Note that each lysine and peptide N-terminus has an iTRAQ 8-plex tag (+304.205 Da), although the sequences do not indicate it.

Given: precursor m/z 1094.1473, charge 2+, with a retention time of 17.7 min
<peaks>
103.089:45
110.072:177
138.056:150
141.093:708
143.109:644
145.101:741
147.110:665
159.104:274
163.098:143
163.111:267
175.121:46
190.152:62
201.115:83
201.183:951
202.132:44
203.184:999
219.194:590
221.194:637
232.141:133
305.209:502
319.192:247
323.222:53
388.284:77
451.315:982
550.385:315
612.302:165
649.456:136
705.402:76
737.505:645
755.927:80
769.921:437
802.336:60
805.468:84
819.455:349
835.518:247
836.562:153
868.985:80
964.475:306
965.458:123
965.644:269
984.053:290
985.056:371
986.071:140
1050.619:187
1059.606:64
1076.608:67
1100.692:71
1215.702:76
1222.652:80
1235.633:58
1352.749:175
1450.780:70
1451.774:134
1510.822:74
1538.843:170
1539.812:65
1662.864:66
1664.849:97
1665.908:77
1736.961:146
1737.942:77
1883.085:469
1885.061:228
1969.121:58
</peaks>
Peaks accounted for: 451.315 y1 +K | 550.385 y2 +V | 649.456 y3 +V | 835.518 y5 +GE | 1059.606 y7 +SH | 1222.652 y8 +Y | 1450.780 y10 +VE | 737.505 b1 +K | 1215.702 b5 | 705.402 b7++ +HG | 1538.843 b8 +E | 769.921 b8++ | 819.455 b9++ +V | 1736.961 b10 +V | 868.985 b10++ | 110.072 imm. H | 305.209 whole tag
Top hit: KVEYSHGEVVK (almost certain)
Molecular formula: C78[13C]21H163N24[15N]3O27; Monoisotopic mass: 2186.2827 Da; Precursor mass error: -1.2 ppm; Intensity explained: 28%; Backbone bonds with an ion: 9 of 10; Measured neutral mass: 2186.280 Da

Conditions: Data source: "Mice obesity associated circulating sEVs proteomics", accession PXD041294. Sample conditions: organism: Mus musculus; strain: C57BL/6; material: circulating small extracellular vesicles from blood; extract: ultracentrifugation-purified small extracellular vesicles, tryptic peptides; diet: control diet and high fat diet samples mixed (iTRAQ). The protease used was trypsin. The instrument was Q Exactive.